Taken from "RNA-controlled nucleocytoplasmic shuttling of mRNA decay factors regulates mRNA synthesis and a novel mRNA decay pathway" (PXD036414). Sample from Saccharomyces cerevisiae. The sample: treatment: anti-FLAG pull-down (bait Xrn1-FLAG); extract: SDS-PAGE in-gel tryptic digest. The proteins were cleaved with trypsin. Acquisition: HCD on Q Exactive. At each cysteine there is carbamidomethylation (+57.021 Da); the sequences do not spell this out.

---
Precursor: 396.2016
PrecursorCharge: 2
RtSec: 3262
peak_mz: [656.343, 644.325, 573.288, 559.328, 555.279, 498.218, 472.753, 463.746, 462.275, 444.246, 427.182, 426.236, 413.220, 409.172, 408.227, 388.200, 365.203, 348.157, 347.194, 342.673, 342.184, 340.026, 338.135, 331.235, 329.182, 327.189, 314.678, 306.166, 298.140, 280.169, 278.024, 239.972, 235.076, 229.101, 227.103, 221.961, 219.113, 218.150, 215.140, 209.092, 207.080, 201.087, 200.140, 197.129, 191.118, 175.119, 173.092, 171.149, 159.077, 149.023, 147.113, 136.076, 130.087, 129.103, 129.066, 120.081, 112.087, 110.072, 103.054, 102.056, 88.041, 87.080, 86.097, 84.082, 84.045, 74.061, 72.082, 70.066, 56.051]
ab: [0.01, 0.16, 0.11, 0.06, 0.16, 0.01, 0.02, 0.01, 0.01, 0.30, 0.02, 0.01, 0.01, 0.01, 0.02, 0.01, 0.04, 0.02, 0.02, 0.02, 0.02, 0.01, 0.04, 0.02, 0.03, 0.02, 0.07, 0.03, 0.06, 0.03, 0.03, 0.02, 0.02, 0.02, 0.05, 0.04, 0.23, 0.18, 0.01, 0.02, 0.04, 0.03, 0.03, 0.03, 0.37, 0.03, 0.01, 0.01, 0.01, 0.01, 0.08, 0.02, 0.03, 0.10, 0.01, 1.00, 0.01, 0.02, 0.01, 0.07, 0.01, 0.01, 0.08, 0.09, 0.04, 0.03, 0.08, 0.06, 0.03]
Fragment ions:
147.11 → y1
218.15 → y2
347.19 → y3
444.25 → y4
573.29 → y5
644.33 → y6
219.11 → b2
348.16 → b3
129.10 → y1-H2O
130.09 → y1-NH3
200.14 → y2-H2O
329.18 → y3-H2O
426.24 → y4-H2O
555.28 → y5-H2O
191.12 → a2
173.09 → int. AE-CO
201.09 → int. AE
209.09 → int. EP-H2O
227.10 → int. EP
298.14 → int. AEP
427.18 → int. AEPE
70.07 → imm(P)
84.05 → imm(E-H2O)
84.08 → imm(K-NH3)
102.06 → imm(E)
120.08 → imm(F)
Proposed sequence: FAEPEAK (0.99)
Theoretical neutral mass: 790.3861 Da | Precursor error: +3.2 ppm | Protein match: Eukaryotic peptide chain release factor subunit 1 (SUP45, P12385) | Position in protein: 341-347 | Species: Saccharomyces cerevisiae | Residues whose order the peaks leave open: none